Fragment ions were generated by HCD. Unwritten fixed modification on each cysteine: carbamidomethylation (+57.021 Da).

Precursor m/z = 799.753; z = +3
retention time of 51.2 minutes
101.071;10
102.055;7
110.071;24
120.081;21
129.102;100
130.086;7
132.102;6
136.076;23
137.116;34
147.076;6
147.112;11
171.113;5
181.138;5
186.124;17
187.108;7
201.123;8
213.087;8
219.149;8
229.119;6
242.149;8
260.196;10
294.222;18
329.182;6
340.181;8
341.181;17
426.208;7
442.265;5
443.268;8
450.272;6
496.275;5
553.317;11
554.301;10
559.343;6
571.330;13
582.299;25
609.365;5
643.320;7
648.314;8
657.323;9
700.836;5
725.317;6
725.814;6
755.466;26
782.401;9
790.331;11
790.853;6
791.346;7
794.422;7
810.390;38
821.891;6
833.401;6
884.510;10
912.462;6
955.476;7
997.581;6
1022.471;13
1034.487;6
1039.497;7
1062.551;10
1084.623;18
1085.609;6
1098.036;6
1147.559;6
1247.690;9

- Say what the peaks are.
  147.112 [y1 +K], 260.196 [y2 +L], 559.343 [y5 +AVE], 755.466 [y7 +PV], 884.510 [y8 +E], 997.581 [y9 +L], 1084.623 [y10 +S], 1247.690 [y11 +Y], 794.422 [y14²⁺ +PDK], 426.208 [b4], 582.299 [b6 +GV], 340.181 [b7²⁺ +P], 810.390 [b8 +M], 1022.471 [b10 +PD], 657.323 [b12²⁺ +KY], 700.836 [b13²⁺ +S], 821.891 [b15²⁺ +LE], 955.476 [b18²⁺ +PVA], 129.102 [y1-H2O], 130.086 [y1-NH3], 648.314 [b12-H2O²⁺], 554.301 [a6], 782.401 [a8], 341.181 [int. PDK], 496.275 [int. PVAVE], 102.055 [imm. E], 136.076 [imm. Y]

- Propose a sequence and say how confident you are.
  GRPDGVPMPDKYSLEPVAVELK (confidence 0.99)

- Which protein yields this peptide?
  Phosphoglycerate kinase 1 (PGK1, P00558), residues 65 to 86.

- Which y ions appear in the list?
  y1, y2, y5, y7, y8, y9, y10, y11 and y14.